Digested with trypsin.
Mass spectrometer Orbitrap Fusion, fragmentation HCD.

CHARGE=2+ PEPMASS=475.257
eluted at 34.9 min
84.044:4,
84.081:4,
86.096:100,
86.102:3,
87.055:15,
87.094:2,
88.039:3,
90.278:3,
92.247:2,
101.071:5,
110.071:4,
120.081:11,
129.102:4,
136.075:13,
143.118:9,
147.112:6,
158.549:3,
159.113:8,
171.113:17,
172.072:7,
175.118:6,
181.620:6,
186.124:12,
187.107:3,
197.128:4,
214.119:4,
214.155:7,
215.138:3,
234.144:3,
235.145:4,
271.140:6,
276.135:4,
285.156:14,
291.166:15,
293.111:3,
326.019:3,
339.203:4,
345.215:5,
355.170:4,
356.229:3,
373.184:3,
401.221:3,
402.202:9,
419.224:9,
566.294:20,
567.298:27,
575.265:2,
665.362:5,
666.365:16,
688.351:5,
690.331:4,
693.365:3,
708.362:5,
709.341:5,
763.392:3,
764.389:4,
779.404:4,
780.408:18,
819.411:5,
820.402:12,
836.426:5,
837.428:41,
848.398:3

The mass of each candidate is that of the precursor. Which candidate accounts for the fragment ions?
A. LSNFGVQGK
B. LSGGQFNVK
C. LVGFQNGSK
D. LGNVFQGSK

D. Per candidate, the matched b and y ions number 2 for A, 2 for B, 4 for C and 10 for D.

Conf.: 0.99
Peaks accounted for: Imm-Q-NH3 = 84.04 | Imm-K-NH3 = 84.08 | Imm-L/I = 86.10 | Imm-N = 87.06 | Imm-Q = 101.07 | Imm-F = 120.08 | y1-H2O+ = 129.10 | a2+ = 143.12 | y1+ = 147.11 | b2+ = 171.11 | int. GN = 172.07 | int. NV-CO = 186.12 | int. NV = 214.12 | y2+ = 234.14 | int. GNV = 271.14 | int. FQ = 276.14 | b3+ = 285.16 | y3+ = 291.17 | y4-NH3+ = 402.20 | y4+ = 419.22 | y5+ = 566.29 | y6+ = 665.36 | y7+ = 779.40 | y8+ = 836.43